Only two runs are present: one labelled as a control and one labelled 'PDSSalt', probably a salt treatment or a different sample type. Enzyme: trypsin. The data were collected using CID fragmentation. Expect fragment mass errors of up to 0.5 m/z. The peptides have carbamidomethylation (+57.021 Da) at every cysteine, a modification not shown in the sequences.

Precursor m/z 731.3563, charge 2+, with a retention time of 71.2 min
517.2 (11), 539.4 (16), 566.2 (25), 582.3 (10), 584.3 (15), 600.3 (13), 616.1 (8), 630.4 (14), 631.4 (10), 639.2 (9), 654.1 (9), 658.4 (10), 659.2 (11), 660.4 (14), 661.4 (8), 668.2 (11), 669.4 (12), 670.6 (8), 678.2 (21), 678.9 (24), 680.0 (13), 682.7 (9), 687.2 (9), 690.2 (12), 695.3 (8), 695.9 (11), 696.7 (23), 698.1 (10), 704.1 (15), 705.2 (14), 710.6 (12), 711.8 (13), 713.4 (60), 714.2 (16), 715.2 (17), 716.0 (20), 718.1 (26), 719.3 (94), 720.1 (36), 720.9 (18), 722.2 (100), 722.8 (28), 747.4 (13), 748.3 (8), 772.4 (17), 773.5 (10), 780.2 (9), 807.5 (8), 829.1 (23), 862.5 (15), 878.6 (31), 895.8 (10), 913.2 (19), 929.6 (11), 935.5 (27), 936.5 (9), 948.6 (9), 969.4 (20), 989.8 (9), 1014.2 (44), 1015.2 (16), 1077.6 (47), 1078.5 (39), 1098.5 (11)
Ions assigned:
y7	747.4
y8 +M	878.6
y9 +G	935.5
y10 +Y	1098.5
b6	715.2
b5-H2O	566.2
b5 or y6	584.3
parent-H2O²⁺	722.2
y9 isotope	936.5
Peptide call: DFTYGMYPGLGIK (confident, 99%)
PTMs: none
Formula: C69H100N14O19S
Calculated monoisotopic mass: 1460.7010 Da
Mass error: -2.0 ppm